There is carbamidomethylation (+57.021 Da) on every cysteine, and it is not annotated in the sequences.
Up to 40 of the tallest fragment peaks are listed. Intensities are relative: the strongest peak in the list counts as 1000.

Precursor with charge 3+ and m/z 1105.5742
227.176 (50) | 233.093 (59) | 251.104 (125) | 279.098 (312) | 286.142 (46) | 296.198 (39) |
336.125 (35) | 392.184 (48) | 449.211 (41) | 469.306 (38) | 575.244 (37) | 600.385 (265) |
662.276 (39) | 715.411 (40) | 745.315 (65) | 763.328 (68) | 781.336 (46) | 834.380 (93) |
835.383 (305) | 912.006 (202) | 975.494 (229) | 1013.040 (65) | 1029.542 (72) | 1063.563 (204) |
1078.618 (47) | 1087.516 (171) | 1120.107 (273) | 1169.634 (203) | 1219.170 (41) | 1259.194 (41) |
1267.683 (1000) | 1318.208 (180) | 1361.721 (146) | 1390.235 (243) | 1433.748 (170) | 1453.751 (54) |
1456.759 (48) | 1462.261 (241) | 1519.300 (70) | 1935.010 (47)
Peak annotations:
* 251.104 = a2
* 279.098 = b2
* 286.142 = internal DLG
* 296.198 = internal PVV
* 392.184 = b3
* 449.211 = b4
* 575.244 = b6-H2O
* 600.385 = y5
* 662.276 = b7-H2O
* 715.411 = y6
* 763.328 = b8-H2O
* 781.336 = b8
* 912.006 = y15(2+)
* 1013.040 = y17(2+)
* 1029.542 = y8-NH3
* 1063.563 = y18(2+)
* 1120.107 = y19(2+)
* 1169.634 = y20(2+)
* 1219.170 = y21(2+)
* 1259.194 = y22-NH3(2+)
* 1267.683 = y22(2+)
* 1318.208 = y23(2+)
* 1361.721 = y24(2+)
* 1390.235 = y25(2+)
* 1433.748 = y26(2+)
* 1453.751 = y27-NH3(2+)
* 1456.759 = y12
* 1462.261 = y27(2+)
Call: YDLGSGSTPVVLTSDRPLPANQW[+31.9898]IDIQIAR
Match probability: 0.85
Modifications: dioxidation on W23
Mass error: +2.0 ppm
Cleavages seen: 16 of 29
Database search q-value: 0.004
Order not fixed by the main ion series: Y1-D2, S14-D15, R16-L18, P19-I24, I26-R30

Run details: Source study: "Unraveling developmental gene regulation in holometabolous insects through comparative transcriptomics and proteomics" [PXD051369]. This one is from Bombyx mori. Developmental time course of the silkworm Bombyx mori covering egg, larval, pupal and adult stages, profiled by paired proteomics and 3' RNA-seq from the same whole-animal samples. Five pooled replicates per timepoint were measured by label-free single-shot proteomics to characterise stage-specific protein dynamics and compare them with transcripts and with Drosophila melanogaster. Sample conditions: material: whole animal; time: pupa, day 3 post-pupation; stage: pupa. The protein sample was treated with trypsin for digestion. MS2 spectra: HCD, acquired on Orbitrap Exploris 480.